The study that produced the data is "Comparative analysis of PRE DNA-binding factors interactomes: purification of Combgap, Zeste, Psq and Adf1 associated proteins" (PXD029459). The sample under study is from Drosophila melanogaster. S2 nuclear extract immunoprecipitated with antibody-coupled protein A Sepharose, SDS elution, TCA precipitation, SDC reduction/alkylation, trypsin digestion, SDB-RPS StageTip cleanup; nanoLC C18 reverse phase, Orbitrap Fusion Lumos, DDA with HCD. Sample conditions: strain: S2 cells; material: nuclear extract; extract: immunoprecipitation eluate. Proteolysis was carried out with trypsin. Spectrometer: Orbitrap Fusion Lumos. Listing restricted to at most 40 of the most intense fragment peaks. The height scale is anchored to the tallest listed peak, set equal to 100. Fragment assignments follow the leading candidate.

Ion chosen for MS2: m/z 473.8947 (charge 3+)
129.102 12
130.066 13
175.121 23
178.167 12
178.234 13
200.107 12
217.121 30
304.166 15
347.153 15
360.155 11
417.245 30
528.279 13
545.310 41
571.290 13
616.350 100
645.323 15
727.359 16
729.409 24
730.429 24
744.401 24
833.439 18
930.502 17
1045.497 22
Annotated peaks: y1 at 175.121, y2 at 304.166, y3 at 417.245, y4 at 545.310, y5 at 616.350, y6 at 744.401, y7 at 930.502, y8 at 1045.497, y4-NH3 at 528.279, y6-NH3 at 727.359
Candidate sequences:
* MDKDWQAQIER (0.99)
Modified residues: none
Calculated mass: 1418.6612 Da
Mass error: +0.7 ppm
Cleavages seen: 8 of 10
Source protein: GTP-binding nuclear protein Ran (Ran, Q9VZ23)
Protein positions: 189-199
Measured neutral mass: 1418.662 Da